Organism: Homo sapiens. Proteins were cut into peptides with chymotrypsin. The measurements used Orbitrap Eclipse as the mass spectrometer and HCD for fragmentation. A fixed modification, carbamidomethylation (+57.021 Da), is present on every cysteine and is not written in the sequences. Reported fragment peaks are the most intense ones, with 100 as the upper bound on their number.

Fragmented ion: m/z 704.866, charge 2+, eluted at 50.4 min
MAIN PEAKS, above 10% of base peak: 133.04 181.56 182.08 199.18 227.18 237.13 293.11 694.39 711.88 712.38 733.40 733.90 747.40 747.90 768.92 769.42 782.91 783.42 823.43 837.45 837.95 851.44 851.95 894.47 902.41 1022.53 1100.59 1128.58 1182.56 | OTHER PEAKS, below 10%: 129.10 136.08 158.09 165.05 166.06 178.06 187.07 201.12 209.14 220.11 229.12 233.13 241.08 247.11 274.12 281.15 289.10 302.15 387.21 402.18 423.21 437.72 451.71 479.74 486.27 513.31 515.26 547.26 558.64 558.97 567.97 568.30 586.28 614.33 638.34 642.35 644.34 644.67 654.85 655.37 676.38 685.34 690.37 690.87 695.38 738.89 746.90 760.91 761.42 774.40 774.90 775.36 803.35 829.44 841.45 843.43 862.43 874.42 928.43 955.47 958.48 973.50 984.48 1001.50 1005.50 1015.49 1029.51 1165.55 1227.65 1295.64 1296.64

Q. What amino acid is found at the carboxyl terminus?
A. That is tyrosine (Y).

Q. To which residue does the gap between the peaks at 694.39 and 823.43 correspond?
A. A difference of 129.04 is observed; it matches glutamate (E), residue mass 129.04.

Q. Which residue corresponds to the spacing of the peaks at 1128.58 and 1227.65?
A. Delta = 99.07; match: valine (V) (residue mass 99.07).

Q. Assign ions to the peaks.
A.
133.04,imm C(cam)
136.08,imm Y
182.08,y1
199.18,a2
227.18,b2
281.15,y2
387.21,b3
402.18,int. LCQ
479.74,b8++
515.26,b4
614.33,b11++
676.38,y6-H2O
694.39,y6
823.43,y7
894.47,y8
958.48,b8
1005.50,y9-NH3
1022.53,y9
1029.51,b9
1100.59,a10
1128.58,b10
1182.56,y10
1227.65,b11
1295.64,y11
1296.64,y11 M+1

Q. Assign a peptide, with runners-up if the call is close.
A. ILCQAESRAVVY (confidence 99%)

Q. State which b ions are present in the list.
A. b2, b3, b4, b8, b9, b10 and b11.

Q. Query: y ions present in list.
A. y1, y2, y6, y7, y8, y9, y10 and y11.

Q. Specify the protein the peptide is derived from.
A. Trafficking protein particle complex subunit 10 (TRAPPC10, P48553), residues 831 to 842.

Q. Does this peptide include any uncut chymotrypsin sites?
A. 1 altogether: after L2.